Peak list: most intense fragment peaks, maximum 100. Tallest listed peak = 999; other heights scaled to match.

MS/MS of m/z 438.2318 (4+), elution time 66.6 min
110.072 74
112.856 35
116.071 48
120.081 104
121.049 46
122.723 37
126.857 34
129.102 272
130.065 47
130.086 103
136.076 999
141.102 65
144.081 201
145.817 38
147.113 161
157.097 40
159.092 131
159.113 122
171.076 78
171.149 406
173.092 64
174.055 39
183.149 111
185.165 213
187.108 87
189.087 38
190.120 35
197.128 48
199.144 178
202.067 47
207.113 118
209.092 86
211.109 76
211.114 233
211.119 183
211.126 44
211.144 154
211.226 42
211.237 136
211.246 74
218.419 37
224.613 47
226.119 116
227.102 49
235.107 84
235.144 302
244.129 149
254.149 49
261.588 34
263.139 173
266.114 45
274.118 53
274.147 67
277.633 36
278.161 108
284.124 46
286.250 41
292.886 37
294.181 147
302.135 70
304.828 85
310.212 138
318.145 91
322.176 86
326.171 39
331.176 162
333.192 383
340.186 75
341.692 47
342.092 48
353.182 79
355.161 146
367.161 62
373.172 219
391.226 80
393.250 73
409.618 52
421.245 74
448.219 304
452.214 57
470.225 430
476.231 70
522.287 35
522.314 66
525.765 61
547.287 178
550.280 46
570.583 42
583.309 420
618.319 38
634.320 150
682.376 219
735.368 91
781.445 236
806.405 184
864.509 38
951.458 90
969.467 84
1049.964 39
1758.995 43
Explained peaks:
y1-H2O+ 129.10
y1-NH3+ 130.09
imm(Y) 136.08
y1+ 147.11
imm(W) 159.09
internal SV-CO 159.11
internal TS-H2O 171.08
internal VV-CO 171.15
internal AT 173.09
internal PL-CO 183.15
internal SV 187.11
internal TS 189.09
internal VV 199.14
internal YA-CO 207.11
internal PL 211.14
y3++ 224.61
b2-H2O+ 226.12
b2-NH3+ 227.10
internal YA 235.11
internal VY-CO 235.14
b2+ 244.13
internal VY 263.14
y4++ 274.15
internal SVD-H2O 284.12
internal SVD 302.14
internal PLV 310.21
internal EPL-H2O 322.18
y2+ 333.19
internal EPL 340.19
b6++ 341.69
b3-H2O+ 355.16
b3+ 373.17
b7++ 391.23
y3+ 448.22
b4-H2O+ 452.21
b4+ 470.23
y8-H2O++ 476.23
y9-H2O++ 525.77
y4+ 547.29
b5+ 583.31
y5+ 634.32
b6+ 682.38
y6+ 735.37
b7+ 781.45
y7+ 806.41
y8-H2O+ 951.46
y8+ 969.47
Leading candidate: DKEPLVVYATSVDWK
Confidence: 0.99
Other candidates: nothing close
Modifications: none
Molecular formula: C81H124N18O25
Calculated mass: 1748.8985 Da
Share of listed intensity explained: 68%
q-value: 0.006
Protein match: Quinol oxidase subunit 2 (qoxA, P34957)
Residues: 127-141
Organism: Bacillus subtilis
Observed mass: 1748.898 Da
Residues whose order the peaks leave open: D1-K2

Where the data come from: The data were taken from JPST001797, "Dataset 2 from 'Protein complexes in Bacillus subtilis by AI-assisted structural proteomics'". The sample was obtained from Bacillus subtilis subsp. subtilis str. 168. The sample: strain: 168; material: cell debris (insoluble fraction); treatment: in-cell crosslinking with DSSO; fraction: SCX 4. The protease used was trypsin. Mass spectrometer: Q Exactive HF.